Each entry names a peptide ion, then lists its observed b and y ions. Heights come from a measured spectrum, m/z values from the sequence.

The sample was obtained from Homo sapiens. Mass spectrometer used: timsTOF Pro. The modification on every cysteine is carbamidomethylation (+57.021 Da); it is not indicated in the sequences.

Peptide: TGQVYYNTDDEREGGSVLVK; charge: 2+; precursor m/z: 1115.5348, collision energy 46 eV
287.135|999 = b(3)+
359.265|930 = y(3)+
386.203|172 = b(4)+
549.267|413 = b(5)+
659.409|689 = y(7)+
712.330|344 = b(6)+
1042.448|431 = b(9)+
1073.595|172 = y(10)+
1303.649|362 = y(12)+
1518.740|172 = y(14)+

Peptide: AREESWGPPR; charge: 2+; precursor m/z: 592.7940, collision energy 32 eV
369.224|937 = y(3)+
426.246|849 = y(4)+
486.231|350 = b(4)+
612.325|612 = y(5)+
699.357|712 = y(6)+
759.342|974 = b(6)+
816.363|961 = b(7)+
828.400|999 = y(7)+
913.416|462 = b(8)+
957.442|500 = y(8)+
1010.469|312 = b(9)+

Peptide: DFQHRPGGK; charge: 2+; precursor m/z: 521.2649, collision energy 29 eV
261.156|381 = y(3)+
263.103|322 = b(2)+
358.208|818 = y(4)+
391.161|164 = b(3)+
514.310|795 = y(5)+
528.220|295 = b(4)+
651.369|999 = y(6)+
684.321|504 = b(5)+
779.427|409 = y(7)+
781.374|177 = b(6)+
838.395|136 = b(7)+
895.417|64 = b(8)+

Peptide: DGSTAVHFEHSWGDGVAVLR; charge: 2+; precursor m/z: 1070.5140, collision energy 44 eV
387.271|457 = y(3)+
432.173|421 = b(5)+
458.309|277 = y(4)+
531.241|361 = b(6)+
614.398|120 = y(6)+
668.300|999 = b(7)+
786.447|120 = y(8)+
815.368|120 = b(8)+
944.411|277 = b(9)+
1059.558|470 = y(10)+
1168.502|289 = b(11)+
1196.617|253 = y(11)+
1325.660|132 = y(12)+
1583.651|120 = b(15)+